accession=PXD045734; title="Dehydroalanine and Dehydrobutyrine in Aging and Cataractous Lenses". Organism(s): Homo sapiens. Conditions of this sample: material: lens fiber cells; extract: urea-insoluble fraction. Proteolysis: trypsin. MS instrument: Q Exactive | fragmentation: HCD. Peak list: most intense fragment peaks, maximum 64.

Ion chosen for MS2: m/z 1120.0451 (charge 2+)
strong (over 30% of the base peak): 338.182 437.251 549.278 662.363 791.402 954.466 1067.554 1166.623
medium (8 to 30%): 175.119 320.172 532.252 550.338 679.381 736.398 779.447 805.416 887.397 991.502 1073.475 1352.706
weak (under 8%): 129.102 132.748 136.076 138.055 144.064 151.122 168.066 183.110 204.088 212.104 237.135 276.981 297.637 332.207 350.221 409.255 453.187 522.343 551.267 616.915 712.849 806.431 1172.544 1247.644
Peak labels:
y1 175.119
y4 549.278
y5 662.363
y6 791.402
y7 954.466
y8 1067.554
y9 1166.623
y10 1352.706
b3 338.182
b4 437.251
b5 550.338
b6 679.381
b7 736.398
b8 887.397
b9 1073.475
b10 1172.544
y4-NH3 532.252
b2-H2O 183.110
b3-H2O 320.172
a4 409.255
a5 522.343
int. PN 212.104
int. HV 237.135
int. LHV 350.221
imm. Y 136.076
Plausible peptides:
#1 SLHVLEGC(triox)WVLYELPNYR, 55%
#2 SLHVLEGC(triox)WVLYELPYNR, 30%